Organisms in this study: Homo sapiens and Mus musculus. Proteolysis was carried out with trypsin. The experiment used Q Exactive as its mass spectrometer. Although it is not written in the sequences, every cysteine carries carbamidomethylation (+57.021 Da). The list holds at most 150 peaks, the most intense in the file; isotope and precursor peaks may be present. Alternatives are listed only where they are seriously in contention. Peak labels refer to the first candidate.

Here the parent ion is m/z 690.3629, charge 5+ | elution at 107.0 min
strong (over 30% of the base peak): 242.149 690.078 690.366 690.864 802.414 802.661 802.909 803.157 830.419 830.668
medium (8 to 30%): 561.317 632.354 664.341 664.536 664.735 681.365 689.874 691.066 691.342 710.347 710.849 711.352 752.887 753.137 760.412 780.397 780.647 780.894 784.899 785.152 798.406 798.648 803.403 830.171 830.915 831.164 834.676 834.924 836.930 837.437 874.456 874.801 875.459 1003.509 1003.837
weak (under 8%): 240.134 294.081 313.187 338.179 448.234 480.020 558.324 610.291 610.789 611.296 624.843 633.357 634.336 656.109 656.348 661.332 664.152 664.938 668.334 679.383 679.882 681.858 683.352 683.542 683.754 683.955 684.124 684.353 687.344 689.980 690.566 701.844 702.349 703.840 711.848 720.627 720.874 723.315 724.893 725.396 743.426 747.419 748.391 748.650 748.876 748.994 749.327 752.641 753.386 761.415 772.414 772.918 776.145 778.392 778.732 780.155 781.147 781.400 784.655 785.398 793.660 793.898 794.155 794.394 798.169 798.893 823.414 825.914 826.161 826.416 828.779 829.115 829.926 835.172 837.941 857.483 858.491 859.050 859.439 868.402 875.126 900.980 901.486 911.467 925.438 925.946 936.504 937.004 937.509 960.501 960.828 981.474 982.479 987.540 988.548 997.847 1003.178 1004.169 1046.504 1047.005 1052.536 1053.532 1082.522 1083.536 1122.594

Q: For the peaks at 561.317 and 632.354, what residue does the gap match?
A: The two peaks differ by 71.037; this matches alanine (A), residue mass 71.037.

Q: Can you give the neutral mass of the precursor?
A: It comes to 3446.778 Da, via (m/z − 1.00728) × 5.

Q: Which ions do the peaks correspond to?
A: y(3) at 448.234, y(4) at 561.317, y(5) at 632.354, y(6) at 760.412, y(7) at 874.456, y(8) at 987.540, y(9)²⁺ at 558.324, y(11)²⁺ at 679.383, y(13)²⁺ at 772.414, y(14)²⁺ at 836.930, y(15)²⁺ at 900.980, y(16)²⁺ at 936.504, y(21)³⁺ at 828.779, y(25)³⁺ at 1003.178, b(2) at 242.149, b(3) at 313.187, y(5) isotope at 633.357, y(11)²⁺ isotope at 679.882, y(6) isotope at 761.415, y(13)²⁺ isotope at 772.918, y(21)³⁺ isotope at 829.115, y(14)²⁺ isotope at 837.437, y(14)²⁺ 2nd isotope at 837.941, y(7) isotope at 875.459, y(15)²⁺ isotope at 901.486, y(16)²⁺ isotope at 937.004, y(16)²⁺ 2nd isotope at 937.509, y(8) isotope at 988.548, y(25)³⁺ isotope at 1003.509, y(25)³⁺ 2nd isotope at 1003.837, y(25)³⁺ 3rd isotope at 1004.169

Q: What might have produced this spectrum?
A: LQAQEEQHQEVQKAKEADIEKLNQALCLR
Estimated confidence: 0.90
Also possible: none in contention

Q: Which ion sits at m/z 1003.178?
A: The peak at m/z 1003.178 comes from y(25)³⁺, that is, the last 25 residues (EEQHQEVQKAKEADIEKLNQALCLR), charge 3+.

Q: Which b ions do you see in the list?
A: b2 and b3.